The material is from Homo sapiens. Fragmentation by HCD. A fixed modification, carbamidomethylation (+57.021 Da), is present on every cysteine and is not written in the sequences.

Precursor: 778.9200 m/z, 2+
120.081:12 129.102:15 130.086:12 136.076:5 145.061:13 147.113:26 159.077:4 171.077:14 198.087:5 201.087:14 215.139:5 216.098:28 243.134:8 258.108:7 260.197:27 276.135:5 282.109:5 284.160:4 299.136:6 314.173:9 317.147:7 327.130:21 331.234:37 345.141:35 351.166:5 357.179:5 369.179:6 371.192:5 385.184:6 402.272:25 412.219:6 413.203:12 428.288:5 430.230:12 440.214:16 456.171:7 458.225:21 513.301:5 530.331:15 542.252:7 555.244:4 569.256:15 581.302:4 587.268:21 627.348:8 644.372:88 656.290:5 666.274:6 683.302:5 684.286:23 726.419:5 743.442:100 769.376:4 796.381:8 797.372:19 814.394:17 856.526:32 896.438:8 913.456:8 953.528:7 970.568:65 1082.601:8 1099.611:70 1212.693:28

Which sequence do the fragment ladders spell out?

The 2+ precursor at m/z 778.9200 corresponds to a neutral mass of 1555.825 Da.

Stepping through the y ions from the C-terminus, beginning from water plus a proton (19.018):
y1 147.113: +128.095 = K
y2 260.197: +113.084 = L/I
y3 331.234: +71.037 = A
y4 402.272: +71.038 = A
y5 530.331: +128.059 = Q
y6 644.372: +114.041 = N
y7 743.442: +99.070 = V
y8 856.526: +113.084 = L/I
y9 970.568: +114.042 = N
y10 1099.611: +129.043 = E
y11 1212.693: +113.082 = L/I
From the end of the y ladder to the whole peptide (MH+): 344.14 = unidentified residues

Series: b; read from: N-terminus; start: a proton (1.007):
b2 145.061: +144.054 = a gap (could be G + S, in either order)
b3 216.098: +71.037 = A
b4 345.141: +129.043 = E
b5 458.225: +113.084 = L/I
b6 587.268: +129.043 = E
b8 814.394: +227.126 = a gap (could be A + R, or L/I + N, or Q + V, in either order)
b9 913.456: +99.062 = V

Combined: [144.054]AELENLVNQAALK. These steps give only the mass of each gap. Mass does not tell L from I, so L stands for either.

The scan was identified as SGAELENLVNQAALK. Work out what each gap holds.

Gap 144.054 -> SG (144.053)
Whole peptide: calculated 1555.821 Da, measured 1555.825.

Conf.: 99%
Fragment assignments: 147.11 y1+; 260.20 y2+; 331.23 y3+; 402.27 y4+; 530.33 y5+; 644.37 y6+; 743.44 y7+; 856.53 y8+; 970.57 y9+; 1099.61 y10+; 1212.69 y11+; 145.06 b2+; 216.10 b3+; 345.14 b4+; 458.23 b5+; 587.27 b6+; 814.39 b8+; 913.46 b9+; 129.10 y1-H2O+; 130.09 y1-NH3+; 513.30 y5-NH3+; 627.35 y6-NH3+; 726.42 y7-NH3+; 198.09 b3-H2O+; 327.13 b4-H2O+; 440.21 b5-H2O+; 569.26 b6-H2O+; 683.30 b7-H2O+; 684.29 b7-NH3+; 796.38 b8-H2O+; 797.37 b8-NH3+; 896.44 b9-NH3+; 317.15 a4+; 430.23 a5+; 201.09 int AE; 215.14 int EL-CO; 243.13 int EL; 258.11 int GAE; 314.17 int AEL; 357.18 int LEN; 371.19 int GAEL; 385.18 int NQAA